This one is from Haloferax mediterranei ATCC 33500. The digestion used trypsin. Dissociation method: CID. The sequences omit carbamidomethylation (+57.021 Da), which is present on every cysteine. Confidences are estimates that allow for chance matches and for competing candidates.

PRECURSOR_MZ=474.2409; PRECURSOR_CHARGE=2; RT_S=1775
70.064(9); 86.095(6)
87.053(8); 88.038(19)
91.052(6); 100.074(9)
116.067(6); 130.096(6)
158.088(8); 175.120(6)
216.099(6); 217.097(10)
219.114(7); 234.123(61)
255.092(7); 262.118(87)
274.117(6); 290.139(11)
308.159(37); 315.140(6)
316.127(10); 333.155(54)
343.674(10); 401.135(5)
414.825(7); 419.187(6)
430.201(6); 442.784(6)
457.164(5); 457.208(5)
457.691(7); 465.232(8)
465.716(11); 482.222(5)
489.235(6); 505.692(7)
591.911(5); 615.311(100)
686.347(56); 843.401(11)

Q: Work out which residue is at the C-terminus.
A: Arginine [R].

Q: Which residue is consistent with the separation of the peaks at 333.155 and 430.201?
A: The gap amounts to 97.046; the matching residue is proline (P) at residue mass 97.053.

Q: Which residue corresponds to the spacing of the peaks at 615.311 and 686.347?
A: gap=71.036; residue=alanine (A); residue mass=71.037

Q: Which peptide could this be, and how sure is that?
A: NFAPVEDR
Match confidence: 90%
Not ruled out: none in contention

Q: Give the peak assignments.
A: 175.120 (y1) | 419.187 (y3) | 615.311 (y5) | 308.159 (y5^2+) | 686.347 (y6) | 343.674 (y6^2+) | 262.118 (b2) | 333.155 (b3) | 430.201 (b4) | 315.140 (b3-H2O) | 316.127 (b3-NH3) | 234.123 (a2) | 465.232 (precursor-H2O^2+) | 465.716 (precursor-NH3^2+) | 219.114 (internal FA) | 70.064 (imm(P)) | 88.038 (imm(D))